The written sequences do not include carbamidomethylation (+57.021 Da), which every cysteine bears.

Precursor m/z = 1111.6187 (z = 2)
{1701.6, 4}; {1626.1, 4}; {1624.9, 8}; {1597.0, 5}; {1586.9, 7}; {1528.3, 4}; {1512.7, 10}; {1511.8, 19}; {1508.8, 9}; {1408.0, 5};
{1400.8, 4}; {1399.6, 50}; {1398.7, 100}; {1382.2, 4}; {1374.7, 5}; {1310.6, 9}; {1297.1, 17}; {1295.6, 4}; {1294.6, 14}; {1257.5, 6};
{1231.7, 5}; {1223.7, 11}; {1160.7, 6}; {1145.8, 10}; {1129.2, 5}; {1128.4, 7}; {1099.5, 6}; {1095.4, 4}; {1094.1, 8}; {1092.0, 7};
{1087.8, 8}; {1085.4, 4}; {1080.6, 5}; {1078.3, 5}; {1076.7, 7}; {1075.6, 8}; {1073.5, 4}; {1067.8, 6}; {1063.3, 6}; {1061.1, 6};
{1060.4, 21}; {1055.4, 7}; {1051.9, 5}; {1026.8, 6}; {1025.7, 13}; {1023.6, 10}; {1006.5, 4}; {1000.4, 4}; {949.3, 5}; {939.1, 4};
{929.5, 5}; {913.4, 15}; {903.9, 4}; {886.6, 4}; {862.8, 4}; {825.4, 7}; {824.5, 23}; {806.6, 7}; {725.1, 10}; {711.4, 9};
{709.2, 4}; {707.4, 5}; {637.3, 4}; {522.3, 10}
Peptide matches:
- AVGVTGLLIPDLPLEETETVR 90%
Molecular formula: C99H168N24O33 | Theoretical neutral mass: 2221.2206 Da | Mass error: +1.0 ppm | Explained intensity: 40% | Cleavages seen: 4 of 20 | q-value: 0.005 | Protein: Tryptophan synthase (KP509_37G003000, A0A8T2Q5R5) | Protein positions: 168-188 | Protein's organism: Ceratopteris richardii
Peak assignments: 1398.7 is y12; 1399.6 is y12 iso1; 824.5 is b9; 1511.8 is y13; 1512.7 is y13 iso1; 711.4 is b8; 1624.9 is y14; 806.6 is b9-18; 825.4 is b9 iso1; 1073.5 is y9; 1626.1 is y14 iso1

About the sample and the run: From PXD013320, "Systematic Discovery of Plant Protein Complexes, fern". This one is from Ceratopteris richardii. Recorded for this sample: run type: fraction series; material: frond extract; extract: native extract, size exclusion chromatography. Digestion of the proteins employed trypsin. The mass spectrometer used for acquisition was Orbitrap Fusion. Low-resolution MS/MS; allow 0.5 m/z on fragment masses.